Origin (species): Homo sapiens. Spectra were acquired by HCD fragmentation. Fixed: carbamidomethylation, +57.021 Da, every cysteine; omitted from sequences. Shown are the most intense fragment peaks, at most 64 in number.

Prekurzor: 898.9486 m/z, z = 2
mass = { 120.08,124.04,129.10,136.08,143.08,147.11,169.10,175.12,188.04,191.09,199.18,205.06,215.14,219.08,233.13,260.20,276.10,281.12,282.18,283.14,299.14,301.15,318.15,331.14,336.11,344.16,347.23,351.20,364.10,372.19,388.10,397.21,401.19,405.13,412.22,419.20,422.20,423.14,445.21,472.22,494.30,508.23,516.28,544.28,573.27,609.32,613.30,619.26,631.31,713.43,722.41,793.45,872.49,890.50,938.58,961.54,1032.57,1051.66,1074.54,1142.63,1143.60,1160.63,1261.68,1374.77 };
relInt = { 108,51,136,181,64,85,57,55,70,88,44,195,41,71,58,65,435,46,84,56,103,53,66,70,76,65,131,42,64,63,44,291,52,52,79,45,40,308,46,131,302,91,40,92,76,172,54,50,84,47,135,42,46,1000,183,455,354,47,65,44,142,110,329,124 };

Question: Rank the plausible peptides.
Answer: SMGM[+15.9949]LTQAAPALDFSLK
Assignment confidence: confident

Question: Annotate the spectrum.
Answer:
| m/z | ion |
|---|---|
| 147.11 | y1 +K |
| 260.20 | y2 +L |
| 347.23 | y3 +S |
| 494.30 | y4 +F |
| 609.32 | y5 +D |
| 722.41 | y6 +L |
| 793.45 | y7 +A |
| 890.50 | y8 +P |
| 961.54 | y9 +A |
| 1032.57 | y10 +A |
| 1160.63 | y11 +Q |
| 1261.68 | y12 +T |
| 1374.77 | y13 +L |
| 219.08 | b2 +SM |
| 276.10 | b3 +G |
| 423.14 | b4 +M[+15.9949] |
| 129.10 | y1-H2O |
| 872.49 | y8-H2O |
| 1142.63 | y11-H2O |
| 1143.60 | y11-NH3 |
| 405.13 | b4-H2O |
| 472.22 | b5-CH4SO |
| 573.27 | b6-CH4SO |
| 619.26 | b6-H2O |
| 191.09 | a2 |
| 143.08 | int AA |
| 169.10 | int AP |
| 205.06 | int GM[+15.9949] |
| 215.14 | int LT |
| 282.18 | int PAL |
| 283.14 | int TQA-H2O |
| 301.15 | int TQA |
| 318.15 | int GM[+15.9949]L |
| 336.11 | int MGM[+15.9949] |
| 372.19 | int TQAA |
| 397.21 | int PALD |
| 419.20 | int GM[+15.9949]LT |
| 544.28 | int PALDF |
| 631.31 | int PALDFS |
| 120.08 | Imm-F |

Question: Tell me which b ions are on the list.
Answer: b2, b3 and b4.

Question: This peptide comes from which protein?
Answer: Nicotinate-nucleotide pyrophosphorylase [carboxylating] (QPRT, Q15274), residues 268 to 284.

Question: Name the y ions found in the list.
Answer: y1, y2, y3, y4, y5, y6, y7, y8, y9, y10, y11, y12 and y13.